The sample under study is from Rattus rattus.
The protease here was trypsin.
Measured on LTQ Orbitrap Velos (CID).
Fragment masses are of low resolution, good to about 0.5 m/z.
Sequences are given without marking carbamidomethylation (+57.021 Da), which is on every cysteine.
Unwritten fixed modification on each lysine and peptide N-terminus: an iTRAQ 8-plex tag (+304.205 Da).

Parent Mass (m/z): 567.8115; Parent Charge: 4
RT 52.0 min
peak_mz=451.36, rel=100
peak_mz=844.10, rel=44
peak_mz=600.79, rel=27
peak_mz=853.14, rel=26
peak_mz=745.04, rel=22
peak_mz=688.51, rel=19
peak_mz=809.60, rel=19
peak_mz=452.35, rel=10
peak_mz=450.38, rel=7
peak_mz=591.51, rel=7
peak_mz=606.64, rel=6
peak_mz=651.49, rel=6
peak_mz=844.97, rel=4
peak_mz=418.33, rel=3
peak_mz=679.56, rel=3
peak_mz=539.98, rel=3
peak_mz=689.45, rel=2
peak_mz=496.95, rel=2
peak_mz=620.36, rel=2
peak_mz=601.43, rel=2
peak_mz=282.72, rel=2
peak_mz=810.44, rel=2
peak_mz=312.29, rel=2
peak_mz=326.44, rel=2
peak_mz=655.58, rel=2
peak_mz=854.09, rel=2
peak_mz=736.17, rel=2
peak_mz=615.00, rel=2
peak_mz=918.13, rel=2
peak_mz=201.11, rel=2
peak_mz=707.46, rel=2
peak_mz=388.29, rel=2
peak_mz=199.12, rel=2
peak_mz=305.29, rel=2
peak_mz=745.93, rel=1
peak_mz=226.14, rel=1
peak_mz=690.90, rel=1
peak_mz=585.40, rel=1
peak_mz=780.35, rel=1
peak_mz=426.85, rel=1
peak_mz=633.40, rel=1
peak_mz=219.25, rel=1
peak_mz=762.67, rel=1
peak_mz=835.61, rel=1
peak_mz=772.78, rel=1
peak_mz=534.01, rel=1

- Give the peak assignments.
  - y1, 451.36
- y2++, 282.72
- y3, 651.49
- y3++, 326.44
- b1, 418.33
- b3, 620.36
- b9++, 688.51
- b10++, 745.04
- b11++, 809.60
- b12++, 853.14
- b12-H2O++, 844.10
- y1 isotope, 452.35

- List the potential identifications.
  LSDSYDRSFLESLK
Assignment confidence: 0.99

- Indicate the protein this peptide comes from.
  Phenazine biosynthesis-like domain-containing protein (Pbld, Q68G31, Rattus norvegicus), residues 165 to 178; it is shared, with other genes numbering 1.

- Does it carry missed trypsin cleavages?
  1 missed: after R7.

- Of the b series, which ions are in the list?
  b1, b3, b9, b10, b11 and b12.

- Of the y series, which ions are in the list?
  y1, y2 and y3.